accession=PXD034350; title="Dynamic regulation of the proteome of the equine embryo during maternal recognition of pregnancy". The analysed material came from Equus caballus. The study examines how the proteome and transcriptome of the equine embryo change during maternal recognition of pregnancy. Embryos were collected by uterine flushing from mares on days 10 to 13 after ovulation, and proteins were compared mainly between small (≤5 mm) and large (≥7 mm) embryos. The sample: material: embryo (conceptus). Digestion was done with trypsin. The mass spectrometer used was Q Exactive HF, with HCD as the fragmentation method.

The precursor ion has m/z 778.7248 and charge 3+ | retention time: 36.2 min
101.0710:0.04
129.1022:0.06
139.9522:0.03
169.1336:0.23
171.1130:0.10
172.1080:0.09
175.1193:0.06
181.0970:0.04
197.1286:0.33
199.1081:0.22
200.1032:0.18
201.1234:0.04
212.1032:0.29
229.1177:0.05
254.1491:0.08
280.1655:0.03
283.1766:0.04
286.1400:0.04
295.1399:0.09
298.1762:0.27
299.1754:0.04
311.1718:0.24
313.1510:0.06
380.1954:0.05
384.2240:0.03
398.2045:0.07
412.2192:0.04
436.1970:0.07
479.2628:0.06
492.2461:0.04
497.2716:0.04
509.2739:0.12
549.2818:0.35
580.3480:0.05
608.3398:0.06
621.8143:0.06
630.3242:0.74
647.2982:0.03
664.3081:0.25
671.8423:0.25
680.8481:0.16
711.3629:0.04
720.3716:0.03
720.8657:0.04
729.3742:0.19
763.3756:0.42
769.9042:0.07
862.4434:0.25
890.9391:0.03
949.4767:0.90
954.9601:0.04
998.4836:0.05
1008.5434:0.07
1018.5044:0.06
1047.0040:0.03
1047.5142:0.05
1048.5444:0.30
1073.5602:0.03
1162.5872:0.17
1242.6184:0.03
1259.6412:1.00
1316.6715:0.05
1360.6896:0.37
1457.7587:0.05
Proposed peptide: AAVPSGASTGIYE[Carbamidomethyl]ALELRDNDK 0.35; alternatively something unlisted 0.65
Assigned peaks: 129.1022: y1-H2O, 313.1510: internal PSGA, 630.3242: y10^2, 647.2982: y5, 890.9391: y15^2, 954.9601: y17^2, 998.4836: y18^2, 1047.0040: y19^2, 1047.5142: y19^2 isotope, 1073.5602: y9, 1242.6184: y10-NH3, 1259.6412: y10